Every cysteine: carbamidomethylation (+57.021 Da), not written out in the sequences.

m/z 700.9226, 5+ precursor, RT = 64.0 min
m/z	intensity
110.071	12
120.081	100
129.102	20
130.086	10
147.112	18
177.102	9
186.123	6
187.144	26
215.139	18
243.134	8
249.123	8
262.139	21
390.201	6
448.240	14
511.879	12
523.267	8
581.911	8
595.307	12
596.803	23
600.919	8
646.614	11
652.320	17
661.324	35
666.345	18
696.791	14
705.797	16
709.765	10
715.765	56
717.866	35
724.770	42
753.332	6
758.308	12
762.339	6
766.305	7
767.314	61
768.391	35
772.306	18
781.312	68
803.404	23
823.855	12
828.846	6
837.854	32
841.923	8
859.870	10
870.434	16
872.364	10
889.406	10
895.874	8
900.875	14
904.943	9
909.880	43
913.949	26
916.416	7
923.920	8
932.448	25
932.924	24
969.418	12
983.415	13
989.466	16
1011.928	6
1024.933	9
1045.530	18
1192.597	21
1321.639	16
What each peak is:
- imm(F), 120.08
- b14++, 781.31
- b13-H2O++, 715.77
- b17++, 909.88
- b13++, 724.77
- y13++, 768.39
- y11++, 661.32
- y12++, 717.87
- b15++, 837.85
- y16++, 913.95
- internal TL-CO, 187.14
- y8, 932.45
- y10++, 596.80
- y7, 803.40
- y10, 1192.60
- y2, 262.14
- y1-H2O, 129.10
- y9, 1045.53
- b14-H2O++, 772.31
- y1, 147.11
- internal TL, 215.14
- y6, 666.35
- y11-H2O++, 652.32
- y15++, 870.43
- y11, 1321.64
- y4, 448.24
- b17-H2O++, 900.88
- b18++, 983.42
- y5, 595.31
- imm(H), 110.07
- b16-H2O++, 872.36
- y1-NH3, 130.09
- b19-H2O++, 1024.93
- y16-H2O++, 904.94
- internal LE, 243.13
- y9++, 523.27
- y14++, 841.92
- internal FT, 249.12
- internal LEF, 390.20
- b15-H2O++, 828.85
- b2, 186.12
Suggested sequence: GKHQQEEENEGGSILSGFTLEFLEHAFSVDK with a calcium ion in place of two protons (+37.947 Da) (unlocalised) (high, 90%)
Protein match: Glycinin G1 (GY1, P04776) | Location: 207-237

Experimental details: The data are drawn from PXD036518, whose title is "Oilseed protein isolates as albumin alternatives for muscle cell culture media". Sample conditions: organism: Glycine max; material: soybean protein isolate; extract: alkaline extraction, acid precipitation, soluble at pH 7.2, ultrafiltration 3 kDa. Digestion enzyme: trypsin. Measured on Orbitrap Exploris 480 (HCD).